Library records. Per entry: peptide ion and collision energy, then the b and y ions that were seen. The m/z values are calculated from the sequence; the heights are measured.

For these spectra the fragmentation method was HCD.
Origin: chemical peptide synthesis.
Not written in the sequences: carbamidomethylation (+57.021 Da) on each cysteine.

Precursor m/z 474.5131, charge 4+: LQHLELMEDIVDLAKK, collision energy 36
147.113 -- 23 <y1>
230.168 -- 6 <y4(2+)>
242.150 -- 4 <b2>
275.208 -- 40 <y2>
287.682 -- 2 <y5(2+)>
311.171 -- 2 <b5(2+)>
337.216 -- 9 <y6(2+)>
346.245 -- 39 <y3>
367.713 -- 6 <b6(2+)>
379.209 -- 59 <b3>
393.758 -- 4 <y7(2+)>
433.234 -- 2 <b7(2+)>
459.329 -- 48 <y4>
492.293 -- 25 <b4>
497.755 -- 2 <b8(2+)>
515.793 -- 2 <y9(2+)>
555.268 -- 5 <b9(2+)>
574.356 -- 100 <y5>
581.313 -- 2 <y10(2+)>
621.336 -- 85 <b5>
673.424 -- 64 <y6>
734.420 -- 61 <b6>
786.508 -- 14 <y7>
865.460 -- 23 <b7>
901.535 -- 16 <y8>
994.503 -- 5 <b8>
1030.578 -- 9 <y9>
1109.530 -- 26 <b9>

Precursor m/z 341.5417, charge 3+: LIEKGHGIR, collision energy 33
175.119 -- 49 <y1>
227.175 -- 2 <b2>
241.645 -- 22 <y4(2+)>
270.156 -- 11 <y5(2+)>
288.203 -- 4 <y2>
334.204 -- 23 <y6(2+)>
345.224 -- 48 <y3>
398.725 -- 8 <y7(2+)>
455.267 -- 5 <y8(2+)>
482.283 -- 25 <y4>
539.305 -- 100 <y5>
667.400 -- 31 <y6>
796.442 -- 13 <y7>

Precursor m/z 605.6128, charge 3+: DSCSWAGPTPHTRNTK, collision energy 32
147.113 -- 4 <y1>
203.066 -- 13 <b2>
248.160 -- 3 <y2>
362.203 -- 2 <y3>
363.097 -- 8 <b3>
378.709 -- 3 <y6(2+)>
427.236 -- 32 <y7(2+)>
450.129 -- 4 <b4>
477.759 -- 2 <y8(2+)>
518.305 -- 4 <y4>
526.286 -- 19 <y9(2+)>
554.797 -- 90 <y10(2+)>
590.315 -- 100 <y11(2+)>
619.352 -- 8 <y5>
683.355 -- 54 <y12(2+)>
726.871 -- 72 <y13(2+)>
756.411 -- 5 <y6>
806.886 -- 21 <y14(2+)>
853.464 -- 41 <y7>
954.512 -- 5 <y8>
1051.564 -- 7 <y9>
1108.586 -- 12 <y10>
1179.623 -- 6 <y11>

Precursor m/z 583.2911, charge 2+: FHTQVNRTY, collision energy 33
182.081 -- 1 <y1>
283.129 -- 1 <y2>
285.135 -- 89 <b2>
386.182 -- 9 <b3>
439.230 -- 3 <y3>
442.230 -- 2 <b7(2+)>
492.754 -- 5 <b8(2+)>
509.757 -- 25 <y8(2+)>
514.241 -- 1 <b4>
553.273 -- 8 <y4>
652.341 -- 13 <y5>
780.400 -- 32 <y6>
881.448 -- 100 <y7>
1018.506 -- 1 <y8>

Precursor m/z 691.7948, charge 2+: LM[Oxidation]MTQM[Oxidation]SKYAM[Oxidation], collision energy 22
166.053 -- 46 <y1>
237.090 -- 31 <y2>
261.127 -- 62 <b2>
392.167 -- 23 <b3>
400.154 -- 16 <y3>
493.215 -- 14 <b4>
528.249 -- 8 <y4>
561.735 -- 21 <y9(2+)>
573.753 -- 10 <b9(2+)>
609.272 -- 22 <b10(2+)>
615.281 -- 23 <y5>
621.273 -- 9 <b5>
635.253 -- 27 <y10(2+)>
762.316 -- 25 <y6>
768.309 -- 10 <b6>
855.341 -- 5 <b7>
890.375 -- 24 <y7>
983.436 -- 11 <b8>
991.422 -- 42 <y8>
1122.463 -- 100 <y9>
1146.499 -- 25 <b9>
1217.536 -- 40 <b10>

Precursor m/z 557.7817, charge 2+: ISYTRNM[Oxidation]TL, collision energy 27
132.102 -- 5 <y1>
201.123 -- 52 <b2>
233.150 -- 19 <y2>
364.187 -- 2 <b3>
380.185 -- 2 <y3>
441.711 -- 11 <b7(2+)>
457.724 -- 25 <y7(2+)>
465.234 -- 3 <b4>
492.234 -- 28 <b8(2+)>
494.228 -- 3 <y4>
501.240 -- 10 <y8(2+)>
621.336 -- 8 <b5>
650.329 -- 15 <y5>
735.378 -- 6 <b6>
751.377 -- 45 <y6>
882.414 -- 18 <b7>
914.440 -- 93 <y7>
983.461 -- 21 <b8>
1001.472 -- 100 <y8>

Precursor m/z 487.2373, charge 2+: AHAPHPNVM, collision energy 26
150.058 -- 7 <y1>
209.103 -- 85 <b2>
249.127 -- 6 <y2>
280.140 -- 44 <b3>
306.156 -- 10 <b6(2+)>
363.170 -- 83 <y3>
377.193 -- 6 <b4>
412.712 -- 100 <b8(2+)>
451.719 -- 33 <y8(2+)>
460.222 -- 70 <y4>
514.252 -- 65 <b5>
597.281 -- 14 <y5>
611.305 -- 3 <b6>
694.334 -- 34 <y6>
725.348 -- 11 <b7>
765.371 -- 83 <y7>
824.416 -- 7 <b8>

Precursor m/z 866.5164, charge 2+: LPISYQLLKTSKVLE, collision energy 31
148.060 -- 5 <y1>
211.144 -- 45 <b2>
261.145 -- 12 <y2>
324.228 -- 14 <b3>
360.213 -- 3 <y3>
411.260 -- 14 <b4>
488.308 -- 6 <y4>
574.324 -- 4 <b5>
575.340 -- 7 <y5>
579.858 -- 2 <y10(2+)>
661.390 -- 4 <y11(2+)>
676.388 -- 10 <y6>
686.914 -- 24 <b12(2+)>
702.382 -- 21 <b6>
704.906 -- 13 <y12(2+)>
736.448 -- 100 <b13(2+)>
761.448 -- 4 <y13(2+)>
792.990 -- 55 <b14(2+)>
804.483 -- 18 <y7>
809.974 -- 38 <y14(2+)>
815.466 -- 18 <b7>
917.567 -- 15 <y8>
928.550 -- 10 <b8>
1030.651 -- 12 <y9>
1056.645 -- 4 <b9>
1157.693 -- 6 <b10>
1158.709 -- 13 <y10>
1244.725 -- 7 <b11>
1321.773 -- 8 <y11>
1372.820 -- 3 <b12>
1408.805 -- 16 <y12>
1471.888 -- 2 <b13>
1521.889 -- 8 <y13>

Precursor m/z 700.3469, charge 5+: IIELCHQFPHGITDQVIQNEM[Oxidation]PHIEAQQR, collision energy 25
175.119 -- 2 <y1>
227.175 -- 4 <b2>
303.178 -- 1 <y2>
356.218 -- 2 <b3>
431.236 -- 1 <y3>
441.233 -- 2 <y7(2+)>
489.759 -- 9 <y8(2+)>
499.569 -- 7 <y12(3+)>
502.273 -- 4 <y4>
537.263 -- 14 <y13(3+)>
563.277 -- 6 <y9(2+)>
570.286 -- 1 <y14(3+)>
597.294 -- 8 <b15(3+)>
627.798 -- 9 <y10(2+)>
630.317 -- 1 <b16(3+)>
631.316 -- 9 <y5>
638.319 -- 1 <b10(2+)>
666.830 -- 2 <b11(2+)>
684.820 -- 51 <y11(2+)>
723.372 -- 5 <b12(2+)>
744.400 -- 4 <y6>
748.849 -- 80 <y12(2+)>
766.392 -- 1 <b6>
773.895 -- 9 <b13(2+)>
805.391 -- 53 <y13(2+)>
819.736 -- 1 <y21(3+)>
831.409 -- 25 <b14(2+)>
854.925 -- 4 <y14(2+)>
881.459 -- 8 <y7>
894.450 -- 2 <b7>
895.438 -- 100 <b15(2+)>
944.972 -- 81 <b16(2+)>
978.512 -- 11 <y8>
1001.514 -- 7 <b17(2+)>
1041.519 -- 3 <b8>
1125.547 -- 1 <y9>
1275.630 -- 1 <b10>

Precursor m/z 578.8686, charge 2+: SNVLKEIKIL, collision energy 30
132.102 -- 42 <y1>
202.082 -- 100 <b2>
245.186 -- 45 <y2>
301.151 -- 62 <b3>
373.281 -- 16 <y3>
414.235 -- 14 <b4>
428.797 -- 4 <y7(2+)>
456.779 -- 8 <b8(2+)>
478.331 -- 11 <y8(2+)>
486.365 -- 6 <y4>
513.321 -- 73 <b9(2+)>
535.353 -- 5 <y9(2+)>
542.330 -- 6 <b5>
615.408 -- 7 <y5>
671.372 -- 29 <b6>
743.503 -- 20 <y6>
784.456 -- 62 <b7>
856.587 -- 18 <y7>
912.551 -- 30 <b8>

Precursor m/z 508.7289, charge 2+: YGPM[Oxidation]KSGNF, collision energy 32
166.086 -- 37 <y1>
221.092 -- 24 <b2>
280.129 -- 3 <y2>
318.145 -- 3 <b3>
398.687 -- 100 <y7(2+)>
424.183 -- 2 <y4>
426.189 -- 4 <b8(2+)>
427.197 -- 37 <y8(2+)>
465.180 -- 7 <b4>
552.278 -- 18 <y5>
593.275 -- 3 <b5>
680.307 -- 2 <b6>
699.313 -- 16 <y6>
737.329 -- 8 <b7>
796.366 -- 26 <y7>
851.372 -- 8 <b8>
853.387 -- 33 <y8>

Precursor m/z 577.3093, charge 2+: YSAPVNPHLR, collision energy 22
251.103 -- 8 <b2>
322.140 -- 4 <b3>
416.743 -- 100 <y7(2+)>
452.262 -- 68 <y8(2+)>
495.778 -- 12 <y9(2+)>
522.315 -- 24 <y4>
632.304 -- 4 <b6>
636.358 -- 12 <y5>
832.479 -- 48 <y7>
903.516 -- 8 <y8>

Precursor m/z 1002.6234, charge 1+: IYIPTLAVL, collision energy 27
277.155 -- 17 <b2>
390.239 -- 9 <b3>
588.339 -- 23 <b5>
613.392 -- 100 <y6>
701.423 -- 18 <b6>
726.476 -- 11 <y7>
772.460 -- 32 <b7>
871.529 -- 34 <b8>

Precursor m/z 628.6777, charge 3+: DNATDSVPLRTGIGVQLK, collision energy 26
147.113 -- 2 <y1>
230.077 -- 51 <b2>
260.197 -- 3 <y2>
301.114 -- 19 <b3>
402.162 -- 5 <b4>
486.303 -- 2 <y9(2+)>
544.345 -- 3 <y5>
591.372 -- 71 <y11(2+)>
604.221 -- 2 <b6>
640.906 -- 16 <y12(2+)>
684.422 -- 45 <y13(2+)>
741.936 -- 89 <y14(2+)>
792.459 -- 100 <y15(2+)>
827.978 -- 65 <y16(2+)>
1181.736 -- 3 <y11>